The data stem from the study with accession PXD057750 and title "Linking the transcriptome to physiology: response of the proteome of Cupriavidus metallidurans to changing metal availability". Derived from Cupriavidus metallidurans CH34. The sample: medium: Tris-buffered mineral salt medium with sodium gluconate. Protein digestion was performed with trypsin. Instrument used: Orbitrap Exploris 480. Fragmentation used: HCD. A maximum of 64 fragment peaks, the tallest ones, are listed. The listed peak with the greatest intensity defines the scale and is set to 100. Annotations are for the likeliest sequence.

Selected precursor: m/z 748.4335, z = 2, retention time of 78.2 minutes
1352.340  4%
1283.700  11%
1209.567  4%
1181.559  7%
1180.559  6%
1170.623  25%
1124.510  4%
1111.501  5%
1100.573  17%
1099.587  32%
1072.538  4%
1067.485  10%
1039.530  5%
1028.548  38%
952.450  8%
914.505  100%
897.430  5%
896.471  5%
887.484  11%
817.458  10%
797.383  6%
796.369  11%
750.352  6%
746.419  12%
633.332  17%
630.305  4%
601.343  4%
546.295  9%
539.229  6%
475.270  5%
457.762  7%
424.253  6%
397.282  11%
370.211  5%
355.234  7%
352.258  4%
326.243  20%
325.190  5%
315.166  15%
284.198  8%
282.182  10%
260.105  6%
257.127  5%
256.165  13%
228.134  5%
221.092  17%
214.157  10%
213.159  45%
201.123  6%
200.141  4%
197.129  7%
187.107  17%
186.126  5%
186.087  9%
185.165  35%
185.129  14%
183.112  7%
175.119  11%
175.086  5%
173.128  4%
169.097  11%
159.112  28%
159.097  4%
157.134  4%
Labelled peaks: 157.134 [int IA-CO], 169.097 [int PA], 173.128 [int LS-CO], 175.119 [y1], 183.112 [int LS-H2O], 185.129 [int IA], 185.165 [a2], 186.087 [int AN], 201.123 [int LS], 213.159 [b2], 256.165 [int IAA], 257.127 [int AAN], 282.182 [int PAL], 284.198 [int VIA], 326.243 [b3], 355.234 [int VIAA], 370.211 [int IAAN], 397.282 [b4], 457.762 [y9^2], 475.270 [y4], 546.295 [y5], 633.332 [y6], 746.419 [y7], 817.458 [y8], 914.505 [y9], 1028.548 [y10], 1099.587 [y11], 1170.623 [y12], 1283.700 [y13]
Rank 1: LVIAANPALSASNVR
Certainty: 0.99
Modified residues: none
Theoretical neutral mass: 1494.8518 Da
Precursor mass error: +0.4 ppm
Protein: Extra-cytoplasmic Solute Receptor (bug, Q1LJB2)
Protein positions: 137-151
Neutral mass: 1494.852 Da
Termini: one end was not made by the enzyme
Order not fixed by the main ion series: L1-V2, S12-V14